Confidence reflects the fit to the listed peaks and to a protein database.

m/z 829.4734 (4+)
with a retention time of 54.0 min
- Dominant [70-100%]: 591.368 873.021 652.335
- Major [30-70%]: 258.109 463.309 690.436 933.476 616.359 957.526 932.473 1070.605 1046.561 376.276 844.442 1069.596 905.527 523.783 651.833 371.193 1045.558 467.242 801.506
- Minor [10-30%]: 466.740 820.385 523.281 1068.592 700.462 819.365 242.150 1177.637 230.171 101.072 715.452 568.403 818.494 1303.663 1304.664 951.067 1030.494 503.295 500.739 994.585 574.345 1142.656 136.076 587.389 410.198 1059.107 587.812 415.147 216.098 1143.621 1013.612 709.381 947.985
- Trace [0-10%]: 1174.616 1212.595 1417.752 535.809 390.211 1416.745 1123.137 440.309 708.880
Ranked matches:
1. [+229.1629]-IGEWELIQESGVPLK[+229.1629]PLFGPGYTGIR (highly likely)
Mass error: +5.0 ppm | Explained intensity: 20% | Bonds covered: 8 of 25 | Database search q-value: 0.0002 | From protein: Ubiquitin carboxyl-terminal hydrolase (Usp5, A6ILL7) | Precursor neutral mass: 3313.864 Da | Residues the ladder does not order: I1-E5, G11-V12, P13-K15, P16-R26
Fragment assignments: 101.072 immonium Q, 136.076 immonium Y, 230.171 intact tag, 844.442 b(5), 873.021 y(14)++, 951.067 y(16)++, 957.526 b(6), 994.585 y(17)++, 1059.107 y(18)++, 1070.605 b(7), 1123.137 y(19)++, 1177.637 y(11)

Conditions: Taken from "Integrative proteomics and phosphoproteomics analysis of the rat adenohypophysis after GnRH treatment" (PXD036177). Origin (species): Rattus norvegicus. Conditions of this sample: material: adenohypophysis; multiplexed conditions: negative control and GnRH (gonadorelin) treated. Digestion of the proteins employed trypsin. Recorded with HCD fragmentation (instrument: Q Exactive HF).